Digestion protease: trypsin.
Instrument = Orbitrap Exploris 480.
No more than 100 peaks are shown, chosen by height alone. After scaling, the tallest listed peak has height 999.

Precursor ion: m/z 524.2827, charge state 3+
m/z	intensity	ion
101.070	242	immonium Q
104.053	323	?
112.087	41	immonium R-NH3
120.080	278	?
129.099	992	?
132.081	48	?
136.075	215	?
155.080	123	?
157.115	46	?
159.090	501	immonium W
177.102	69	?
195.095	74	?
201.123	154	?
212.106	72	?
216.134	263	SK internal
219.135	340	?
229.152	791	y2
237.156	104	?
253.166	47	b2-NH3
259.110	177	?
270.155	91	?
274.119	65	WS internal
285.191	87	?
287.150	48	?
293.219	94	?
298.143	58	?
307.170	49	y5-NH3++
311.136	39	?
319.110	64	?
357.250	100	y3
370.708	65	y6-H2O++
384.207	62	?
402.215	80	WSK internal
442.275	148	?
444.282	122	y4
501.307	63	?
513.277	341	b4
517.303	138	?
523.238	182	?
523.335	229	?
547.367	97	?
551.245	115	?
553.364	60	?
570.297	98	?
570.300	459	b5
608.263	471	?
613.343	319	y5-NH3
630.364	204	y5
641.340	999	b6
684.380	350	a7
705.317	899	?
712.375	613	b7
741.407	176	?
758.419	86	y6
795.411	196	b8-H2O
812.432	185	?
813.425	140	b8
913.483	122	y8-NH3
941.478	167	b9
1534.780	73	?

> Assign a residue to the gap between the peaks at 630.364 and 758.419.
The residue mass of glutamine (Q) is 128.059, which matches the gap of 128.055.

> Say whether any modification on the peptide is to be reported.
None to report.

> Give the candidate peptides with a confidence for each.
#1 RLQDGAATQWSKPL (99%)

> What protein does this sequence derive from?
Guanylate cyclase (EOD39_8564, A0A662YZ26, Acipenser ruthenus), residues 2013 to 2026 (not unique: other genes encoding it, 1).